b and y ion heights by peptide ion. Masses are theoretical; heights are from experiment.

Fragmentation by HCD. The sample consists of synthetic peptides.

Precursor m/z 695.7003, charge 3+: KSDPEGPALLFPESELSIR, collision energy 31
(175.119, 5) "y1", (216.134, 1) "b2", (288.203, 2) "y2",
(331.161, 3) "b3", (356.169, 2) "b7^2+", (375.235, 6) "y3",
(391.688, 4) "b8^2+", (428.214, 1) "b4", (448.230, 6) "b9^2+",
(465.748, 56) "y8^2+", (488.319, 9) "y4", (504.772, 6) "b10^2+",
(539.282, 11) "y9^2+", (557.257, 3) "b5", (578.306, 3) "b11^2+",
(614.278, 4) "b6", (617.362, 4) "y5", (704.394, 30) "y6",
(782.368, 21) "b8", (833.436, 17) "y7", (877.970, 1) "y16^2+",
(895.452, 37) "b9", (930.489, 100) "y8", (1008.536, 32) "b10",
(1077.557, 15) "y9", (1155.604, 13) "b11", (1190.642, 2) "y10"

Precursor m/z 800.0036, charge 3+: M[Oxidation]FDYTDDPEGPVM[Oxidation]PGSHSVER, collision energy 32
(175.119, 10) "y1", (295.111, 27) "b2", (304.162, 3) "y2",
(386.191, 4) "y7^2+", (410.138, 33) "b3", (434.717, 20) "y8^2+",
(490.262, 7) "y4", (508.235, 10) "y9^2+", (557.769, 2) "y10^2+",
(573.201, 7) "b4", (606.296, 8) "y11^2+", (627.321, 10) "y5",
(634.806, 24) "y12^2+", (674.249, 2) "b5", (699.328, 2) "y13^2+",
(714.353, 8) "y6", (747.854, 50) "y14^2+", (771.374, 7) "y7",
(805.367, 5) "y15^2+", (862.881, 4) "y16^2+", (868.427, 100) "y8",
(904.303, 8) "b7", (913.405, 8) "y17^2+", (994.936, 3) "y18^2+",
(1015.463, 16) "y9", (1114.531, 3) "y10", (1187.420, 4) "b10",
(1211.584, 9) "y11", (1268.605, 9) "y12", (1397.648, 3) "y13",
(1494.701, 2) "y14"

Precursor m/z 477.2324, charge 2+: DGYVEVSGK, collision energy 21
(147.113, 1) "y1", (173.056, 10) "b2", (204.134, 5) "y2",
(291.166, 13) "y3", (309.676, 4) "y6^2+", (336.119, 44) "b3",
(390.235, 14) "y4", (391.208, 22) "y7^2+", (419.719, 3) "y8^2+",
(435.187, 10) "b4", (519.277, 61) "y5", (564.230, 4) "b5",
(618.346, 100) "y6", (663.298, 2) "b6", (750.330, 1) "b7",
(781.409, 14) "y7", (838.430, 2) "y8"

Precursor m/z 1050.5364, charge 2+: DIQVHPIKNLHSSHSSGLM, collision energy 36
(150.058, 1) "y1", (229.118, 21) "b2", (357.177, 100) "b3",
(456.245, 31) "b4", (494.228, 3) "y5", (593.304, 40) "b5",
(631.287, 12) "y6", (648.365, 1) "b11^2+", (690.357, 4) "b6",
(718.319, 8) "y7", (735.397, 2) "b13^2+", (754.388, 7) "y14^2+",
(803.441, 6) "b7", (803.926, 10) "b14^2+", (805.351, 9) "y8",
(822.917, 15) "y15^2+", (847.442, 6) "b15^2+", (872.452, 3) "y16^2+",
(890.958, 2) "b16^2+", (919.469, 11) "b17^2+", (931.536, 2) "b8",
(936.481, 2) "y17^2+", (942.410, 13) "y9", (976.011, 10) "b18^2+",
(993.023, 5) "y18^2+", (1055.494, 3) "y10", (1158.663, 4) "b10",
(1169.537, 5) "y11", (1295.722, 5) "b11", (1297.632, 6) "y12",
(1382.754, 3) "b12", (1507.769, 19) "y14", (1644.828, 1) "y15"

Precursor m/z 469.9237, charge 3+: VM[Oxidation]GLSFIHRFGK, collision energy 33
(147.113, 23) "y1", (204.134, 10) "y2", (247.111, 10) "b2",
(304.133, 6) "b3", (322.685, 13) "y5^2+", (351.203, 12) "y3",
(379.227, 8) "y6^2+", (451.234, 3) "b8^2+", (452.761, 13) "y7^2+",
(496.277, 36) "y8^2+", (507.304, 23) "y4", (552.819, 11) "y9^2+",
(581.330, 100) "y10^2+", (644.363, 59) "y5", (651.317, 3) "b6",
(654.848, 59) "y11^2+", (757.447, 20) "y6", (904.515, 12) "y7",
(991.547, 22) "y8"

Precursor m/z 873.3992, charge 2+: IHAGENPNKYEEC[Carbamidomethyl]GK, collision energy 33
(147.113, 6) "y1", (204.134, 14) "y2", (251.150, 100) "b2",
(322.187, 42) "b3", (364.165, 27) "y3", (493.208, 18) "y4",
(748.328, 26) "y13^2+", (785.313, 19) "y6", (816.857, 48) "y14^2+",
(1124.504, 38) "y9", (1424.611, 13) "y12", (1495.648, 36) "y13"

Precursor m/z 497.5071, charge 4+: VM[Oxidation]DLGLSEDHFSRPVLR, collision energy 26
(175.119, 4) "y1", (247.111, 16) "b2", (337.866, 10) "y8^3+",
(362.138, 11) "b3", (376.209, 7) "y9^3+", (437.767, 4) "y7^2+",
(448.234, 17) "y11^3+", (484.324, 2) "y4", (485.928, 8) "y12^3+",
(504.935, 38) "y13^3+", (506.296, 24) "y8^2+", (532.244, 9) "b5",
(542.630, 26) "y14^3+", (563.809, 17) "y9^2+", (580.972, 51) "y15^3+",
(628.331, 23) "y10^2+", (629.984, 46) "y16^3+", (671.847, 93) "y11^2+",
(728.389, 15) "y12^2+", (756.900, 100) "y13^2+", (813.442, 11) "y14^2+",
(870.955, 3) "y15^2+"